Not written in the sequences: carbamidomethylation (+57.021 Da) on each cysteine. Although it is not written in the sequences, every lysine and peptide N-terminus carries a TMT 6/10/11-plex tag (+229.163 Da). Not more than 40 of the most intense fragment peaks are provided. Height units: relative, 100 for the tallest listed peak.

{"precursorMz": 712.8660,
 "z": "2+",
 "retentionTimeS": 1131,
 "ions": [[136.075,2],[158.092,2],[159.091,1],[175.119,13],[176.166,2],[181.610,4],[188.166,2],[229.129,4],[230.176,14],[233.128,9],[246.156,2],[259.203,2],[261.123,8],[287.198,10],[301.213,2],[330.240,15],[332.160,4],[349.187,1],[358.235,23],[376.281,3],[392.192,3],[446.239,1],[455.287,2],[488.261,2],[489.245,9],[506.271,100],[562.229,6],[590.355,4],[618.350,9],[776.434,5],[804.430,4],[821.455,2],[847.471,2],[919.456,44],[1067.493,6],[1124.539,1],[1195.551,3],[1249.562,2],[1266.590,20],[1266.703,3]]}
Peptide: GAPYWDPYAR, probability 99%
Precursor error: +6.1 ppm; Share of listed intensity explained: 79%; Species: Escherichia coli; Order not shown by the fragments: G1-A2, P7-Y8
Peak assignments: 136.08 is Imm-Y | 158.09 is y1-NH3 | 159.09 is Imm-W | 175.12 is y1 | 229.13 is y2-NH3 | 233.13 is int PY-CO | 246.16 is y2 | 261.12 is int PY | 330.24 is a2 | 332.16 is int APY | 358.24 is b2 | 392.19 is y3-NH3 | 455.29 is b3 | 488.26 is y4-H2O | 489.25 is y4-NH3 | 506.27 is y4 | 562.23 is int PYWD | 590.36 is a4 | 618.35 is b4 | 776.43 is a5 | 804.43 is b5 | 919.46 is b6 | 1067.49 is y8

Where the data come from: The sample under study is from Escherichia coli. The sample: strain: DH5-alpha; material: cell lysate digest; medium: LB broth. Cleaved with trypsin. Recorded with HCD fragmentation (instrument: Orbitrap Fusion).